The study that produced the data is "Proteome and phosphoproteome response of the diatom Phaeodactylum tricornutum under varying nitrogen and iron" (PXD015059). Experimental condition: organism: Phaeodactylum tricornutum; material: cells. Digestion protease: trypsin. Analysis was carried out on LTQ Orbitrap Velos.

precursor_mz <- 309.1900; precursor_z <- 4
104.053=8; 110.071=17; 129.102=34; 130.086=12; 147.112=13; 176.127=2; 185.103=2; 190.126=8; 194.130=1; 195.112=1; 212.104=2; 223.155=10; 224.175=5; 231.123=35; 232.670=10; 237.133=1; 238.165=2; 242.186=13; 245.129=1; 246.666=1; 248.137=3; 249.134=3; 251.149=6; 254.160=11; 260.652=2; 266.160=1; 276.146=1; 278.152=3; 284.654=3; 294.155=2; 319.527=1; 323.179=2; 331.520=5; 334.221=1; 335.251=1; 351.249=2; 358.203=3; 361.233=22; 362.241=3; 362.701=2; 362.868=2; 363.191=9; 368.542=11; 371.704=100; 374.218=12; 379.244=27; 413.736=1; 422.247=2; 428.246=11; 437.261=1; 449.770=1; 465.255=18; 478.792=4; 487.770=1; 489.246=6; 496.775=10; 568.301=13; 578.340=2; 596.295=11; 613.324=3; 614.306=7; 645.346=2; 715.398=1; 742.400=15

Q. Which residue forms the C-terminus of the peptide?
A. Lysine, written K.

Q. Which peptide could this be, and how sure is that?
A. LKHIPRPNMK [probable, 90%]

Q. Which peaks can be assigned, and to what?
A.
y(6)++ 371.704
y(1)-H2O 129.102
b(3) 379.244
b(3)-H2O 361.233
int. PRPN 465.255
imm H 110.071
y(6) 742.400
y(1) 147.112
b(2) 242.186
y(9)+++ 374.218
y(1)-NH3 130.086
int. PRPNM 596.295
y(7)++ 428.246
int. PR 254.160
int. HI-CO 223.155
y(8)++ 496.775
y(6)-NH3++ 363.191
imm M 104.053
b(3)++ 190.126
int. HI 251.149
y(4) 489.246
y(8)+++ 331.520
b(2)-H2O 224.175
b(8)++ 478.792
y(2) 278.152
y(6)+++ 248.137
y(5) 645.346
int. PN 212.104
a(3) 351.249
y(5)++ 323.179
int. KH-CO 238.165
int. KH 266.160
y(4)++ 245.129
b(8)+++ 319.527
b(4)++ 246.666

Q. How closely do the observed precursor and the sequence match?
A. With a calculated m/z of 309.1867, the error comes to +10.8 ppm.